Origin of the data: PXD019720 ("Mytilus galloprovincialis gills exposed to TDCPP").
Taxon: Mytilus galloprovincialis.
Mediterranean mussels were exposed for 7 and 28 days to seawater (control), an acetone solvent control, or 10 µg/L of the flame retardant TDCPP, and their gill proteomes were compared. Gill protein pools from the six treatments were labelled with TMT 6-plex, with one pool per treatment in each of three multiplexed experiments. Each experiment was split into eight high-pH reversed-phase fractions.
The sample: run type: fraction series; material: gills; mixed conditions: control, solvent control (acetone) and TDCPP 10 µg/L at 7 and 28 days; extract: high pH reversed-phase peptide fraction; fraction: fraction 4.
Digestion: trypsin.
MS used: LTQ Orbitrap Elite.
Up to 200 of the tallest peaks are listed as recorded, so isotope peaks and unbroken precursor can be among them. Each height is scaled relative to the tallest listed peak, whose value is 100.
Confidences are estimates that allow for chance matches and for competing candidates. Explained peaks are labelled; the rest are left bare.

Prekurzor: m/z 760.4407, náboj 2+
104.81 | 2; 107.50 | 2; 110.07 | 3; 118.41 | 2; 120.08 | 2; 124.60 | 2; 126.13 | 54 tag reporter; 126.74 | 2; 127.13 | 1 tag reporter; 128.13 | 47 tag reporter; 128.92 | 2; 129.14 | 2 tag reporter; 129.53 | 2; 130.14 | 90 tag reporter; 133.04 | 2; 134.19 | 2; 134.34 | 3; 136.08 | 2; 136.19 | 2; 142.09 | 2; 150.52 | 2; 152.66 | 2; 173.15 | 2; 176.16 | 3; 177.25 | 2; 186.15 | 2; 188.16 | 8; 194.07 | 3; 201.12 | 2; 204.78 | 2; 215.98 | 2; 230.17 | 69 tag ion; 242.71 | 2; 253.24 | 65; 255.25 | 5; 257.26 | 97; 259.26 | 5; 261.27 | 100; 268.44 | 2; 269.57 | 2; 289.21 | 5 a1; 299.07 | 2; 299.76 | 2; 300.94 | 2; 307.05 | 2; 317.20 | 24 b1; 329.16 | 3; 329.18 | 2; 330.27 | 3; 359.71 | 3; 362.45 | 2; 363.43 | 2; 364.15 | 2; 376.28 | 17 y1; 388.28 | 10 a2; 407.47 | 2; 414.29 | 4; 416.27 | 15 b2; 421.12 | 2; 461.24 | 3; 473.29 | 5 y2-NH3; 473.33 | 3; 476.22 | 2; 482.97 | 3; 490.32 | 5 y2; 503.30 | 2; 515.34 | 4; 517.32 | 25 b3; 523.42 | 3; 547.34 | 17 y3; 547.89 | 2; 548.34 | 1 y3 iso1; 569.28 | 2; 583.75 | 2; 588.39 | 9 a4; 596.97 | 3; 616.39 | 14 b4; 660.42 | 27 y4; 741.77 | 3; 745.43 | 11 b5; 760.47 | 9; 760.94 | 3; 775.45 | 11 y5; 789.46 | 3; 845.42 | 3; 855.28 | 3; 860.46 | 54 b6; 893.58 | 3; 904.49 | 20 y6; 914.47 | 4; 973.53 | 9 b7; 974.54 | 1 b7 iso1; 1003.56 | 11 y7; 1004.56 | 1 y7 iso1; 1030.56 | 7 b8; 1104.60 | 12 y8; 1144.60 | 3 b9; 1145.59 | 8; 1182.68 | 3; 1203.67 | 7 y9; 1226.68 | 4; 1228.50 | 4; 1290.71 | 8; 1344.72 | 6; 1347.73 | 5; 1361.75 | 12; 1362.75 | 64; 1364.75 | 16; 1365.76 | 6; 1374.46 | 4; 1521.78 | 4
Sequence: (tmt)-SVTVEDLGNK(tmt) (prob. 99%)
Modified residues: a TMT 6/10/11-plex tag on the N-terminus and a TMT 6/10/11-plex tag on K10 | Calculated mass: 1518.8659 Da | Mass error: +0.6 ppm | Explained intensity: 50% | Cleavages seen: 9 of 9 | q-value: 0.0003 | Stretches of unproven order: none